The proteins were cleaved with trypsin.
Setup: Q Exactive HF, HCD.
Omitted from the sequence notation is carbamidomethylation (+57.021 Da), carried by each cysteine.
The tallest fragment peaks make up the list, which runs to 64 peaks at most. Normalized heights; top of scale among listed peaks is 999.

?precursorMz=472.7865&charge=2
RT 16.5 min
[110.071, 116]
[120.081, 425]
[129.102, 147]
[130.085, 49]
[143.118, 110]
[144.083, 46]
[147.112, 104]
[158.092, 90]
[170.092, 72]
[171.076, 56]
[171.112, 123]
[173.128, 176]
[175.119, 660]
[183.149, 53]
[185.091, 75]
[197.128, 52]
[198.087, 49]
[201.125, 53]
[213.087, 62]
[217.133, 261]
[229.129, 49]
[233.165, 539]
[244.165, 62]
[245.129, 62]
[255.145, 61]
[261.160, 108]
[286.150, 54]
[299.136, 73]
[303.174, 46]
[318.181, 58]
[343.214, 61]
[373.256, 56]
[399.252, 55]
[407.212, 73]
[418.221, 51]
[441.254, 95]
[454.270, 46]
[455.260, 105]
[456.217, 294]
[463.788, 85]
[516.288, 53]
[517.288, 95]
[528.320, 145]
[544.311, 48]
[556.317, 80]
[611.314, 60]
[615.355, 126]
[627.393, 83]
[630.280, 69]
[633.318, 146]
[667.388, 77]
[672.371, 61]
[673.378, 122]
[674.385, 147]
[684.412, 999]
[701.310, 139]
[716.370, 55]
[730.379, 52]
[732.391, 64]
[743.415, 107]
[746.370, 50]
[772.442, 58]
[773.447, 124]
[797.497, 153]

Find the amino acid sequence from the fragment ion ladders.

The precursor ion (m/z 472.7865, charge 2+) has a neutral mass of 943.558 Da.

Reading the y ions from the C-terminus, with water plus a proton (19.018) as the start:
y1 147.112: +128.094 = K
y2 244.165: +97.053 = P
y4 528.320: +284.155 = possibly Q + R (order not shown)
y5 627.393: +99.073 = V
y6 684.412: +57.019 = G
y7 797.497: +113.085 = L/I
Remainder from the last y ion to MH+: 147.07 = F

b ladder, read from the N-terminal end, beginning with a proton (1.007):
b2 261.160: +260.153 = possibly F + L/I (order not shown)
b3 318.181: +57.021 = G

Putting the steps together: FLGV{284.155}PK. This is not a full sequence. Read L as L or I.

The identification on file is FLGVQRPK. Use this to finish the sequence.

- QR: calculated 284.160, observed 284.155
Peptide mass: 943.560 Da (calculated).

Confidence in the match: 0.99
Assignments: 684.412 [y6] | 233.165 [a2] | 120.081 [Imm-F] | 797.497 [y7] | 129.102 [y1-H2O] | 528.320 [y4] | 261.160 [b2] | 147.112 [y1] | 441.254 [internal GVQR] | 627.393 [y5] | 667.388 [y6-NH3] | 244.165 [y2] | 318.181 [b3] | 399.252 [y7²⁺] | 130.085 [y1-NH3]